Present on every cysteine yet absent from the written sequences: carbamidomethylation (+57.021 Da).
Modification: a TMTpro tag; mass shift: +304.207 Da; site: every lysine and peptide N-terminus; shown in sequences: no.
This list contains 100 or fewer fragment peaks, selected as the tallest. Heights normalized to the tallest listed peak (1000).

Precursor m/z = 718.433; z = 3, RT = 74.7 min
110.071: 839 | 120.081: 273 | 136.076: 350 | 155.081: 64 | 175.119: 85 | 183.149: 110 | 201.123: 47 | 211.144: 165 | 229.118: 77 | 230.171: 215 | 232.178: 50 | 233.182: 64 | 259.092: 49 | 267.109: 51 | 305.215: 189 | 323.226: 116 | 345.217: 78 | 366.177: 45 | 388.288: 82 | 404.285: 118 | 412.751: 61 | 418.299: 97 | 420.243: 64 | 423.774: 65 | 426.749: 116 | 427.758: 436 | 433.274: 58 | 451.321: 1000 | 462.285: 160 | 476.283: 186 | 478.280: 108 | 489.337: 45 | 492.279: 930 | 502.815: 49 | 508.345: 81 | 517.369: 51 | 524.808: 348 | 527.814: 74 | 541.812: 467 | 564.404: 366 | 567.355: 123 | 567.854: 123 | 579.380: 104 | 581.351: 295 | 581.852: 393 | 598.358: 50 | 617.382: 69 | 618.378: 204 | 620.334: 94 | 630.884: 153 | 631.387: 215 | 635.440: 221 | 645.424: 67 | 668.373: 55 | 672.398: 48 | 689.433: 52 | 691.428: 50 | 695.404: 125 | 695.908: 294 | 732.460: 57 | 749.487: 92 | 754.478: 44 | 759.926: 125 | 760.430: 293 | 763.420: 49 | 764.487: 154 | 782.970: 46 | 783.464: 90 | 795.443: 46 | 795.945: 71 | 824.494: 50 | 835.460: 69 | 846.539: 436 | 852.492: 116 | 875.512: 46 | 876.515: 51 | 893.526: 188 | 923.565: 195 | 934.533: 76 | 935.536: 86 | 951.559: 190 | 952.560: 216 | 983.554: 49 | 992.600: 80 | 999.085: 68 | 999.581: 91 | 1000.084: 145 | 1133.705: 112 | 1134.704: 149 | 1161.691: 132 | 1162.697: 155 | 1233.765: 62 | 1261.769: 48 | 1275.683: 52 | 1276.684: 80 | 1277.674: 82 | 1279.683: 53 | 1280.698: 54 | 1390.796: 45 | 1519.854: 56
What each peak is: y1 at 451.32, b7²⁺ 13C at 581.85, y2 at 564.40, immonium Y at 136.08, b6²⁺ at 524.81, b7²⁺ at 581.35, y3 at 635.44, b5 13C at 952.56, b8²⁺ 13C at 631.39, a5 at 923.57, b5 at 951.56, intact tag at 305.22, y5 at 893.53, b5²⁺ at 476.28, b7 13C at 1162.70, y4 at 764.49, b8²⁺ at 630.88, a7 13C at 1134.70, b7 at 1161.69, b9²⁺ at 695.40, b10²⁺ at 759.93, b4²⁺ at 426.75, b4 at 852.49, a7 at 1133.71, b5-NH3 13C at 935.54, y6 at 992.60, b3²⁺ at 345.22, b5-NH3 at 934.53, b11²⁺ 13C at 795.95, b4-NH3 at 835.46, b3 at 689.43, y5-H2O 13C at 876.52, a4 at 824.49, b3-NH3 at 672.40, y5-H2O at 875.51, b11²⁺ at 795.44
Proposed sequence: RVEYVPLVEEALK
Assignment confidence: 99%
Share of listed intensity explained: 43% | Organism: Homo sapiens | Neutral mass: 2152.277 Da

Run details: Species: Homo sapiens. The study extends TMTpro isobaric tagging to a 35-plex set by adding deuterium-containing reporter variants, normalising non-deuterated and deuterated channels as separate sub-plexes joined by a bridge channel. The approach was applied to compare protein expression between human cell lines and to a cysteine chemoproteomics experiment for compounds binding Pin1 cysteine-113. Proteins were proteolysed with trypsin. Tandem mass spectra were obtained by HCD.